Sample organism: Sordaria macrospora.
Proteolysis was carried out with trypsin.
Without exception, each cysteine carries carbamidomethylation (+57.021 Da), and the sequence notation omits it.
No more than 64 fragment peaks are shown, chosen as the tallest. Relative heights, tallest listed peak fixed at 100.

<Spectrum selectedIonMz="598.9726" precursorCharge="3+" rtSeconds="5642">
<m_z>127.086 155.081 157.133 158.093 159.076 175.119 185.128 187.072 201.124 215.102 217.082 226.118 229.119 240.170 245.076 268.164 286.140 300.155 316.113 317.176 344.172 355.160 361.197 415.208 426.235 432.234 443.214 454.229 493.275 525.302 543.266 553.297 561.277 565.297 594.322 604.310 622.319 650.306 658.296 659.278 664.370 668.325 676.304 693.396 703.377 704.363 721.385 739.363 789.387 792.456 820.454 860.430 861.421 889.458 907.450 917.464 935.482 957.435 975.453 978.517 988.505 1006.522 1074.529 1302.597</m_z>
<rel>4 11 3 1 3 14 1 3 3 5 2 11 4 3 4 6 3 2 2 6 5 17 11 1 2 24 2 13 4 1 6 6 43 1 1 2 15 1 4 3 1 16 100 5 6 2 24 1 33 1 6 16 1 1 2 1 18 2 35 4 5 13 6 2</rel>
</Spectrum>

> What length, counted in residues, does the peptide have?
The peptide has 16 residues.

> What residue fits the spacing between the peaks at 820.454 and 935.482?
It works out to 115.028, which fits aspartate (D) (residue mass 115.027).

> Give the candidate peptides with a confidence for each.
GPLPQEVVDALDEAWR
P(correct): 99%

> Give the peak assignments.
175.12: y1+
361.20: y2+
432.23: y3+
561.28: y4+
676.30: y5+
789.39: y6+
860.43: y7+
975.45: y8+
1074.53: y9+
155.08: b2+
268.16: b3+
493.28: b5+
622.32: b6+
721.39: b7+
820.45: b8+
935.48: b9+
1006.52: b10+
158.09: y1-NH3+
344.17: y2-NH3+
415.21: y3-NH3+
543.27: y4-H2O+
658.30: y5-H2O+
659.28: y5-NH3+
957.44: y8-H2O+
604.31: b6-H2O+
703.38: b7-H2O+
704.36: b7-NH3+
917.46: b9-H2O+
988.51: b10-H2O+
127.09: a2+
240.17: a3+
594.32: a6+
693.40: a7+
792.46: a8+
157.13: int. AL-CO
159.08: int. DA-CO
185.13: int. AL
187.07: int. DA
201.12: int. EV-CO
215.10: int. VD
217.08: int. DE-CO
226.12: int. PQ
229.12: int. EV
245.08: int. DE
286.14: int. VDA
300.16: int. DAL
316.11: int. DEA
355.16: int. PQE
443.21: int. EVVD
454.23: int. PQEV
553.30: int. PQEVV
565.30: int. PLPQE
664.37: int. PLPQEV
668.33: int. PQEVVD

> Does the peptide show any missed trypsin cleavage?
No.

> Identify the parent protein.
NADP-dependent oxidoreductase domain-containing protein (SMACR_09251, A0A8S8ZJJ8), residues 344 to 359.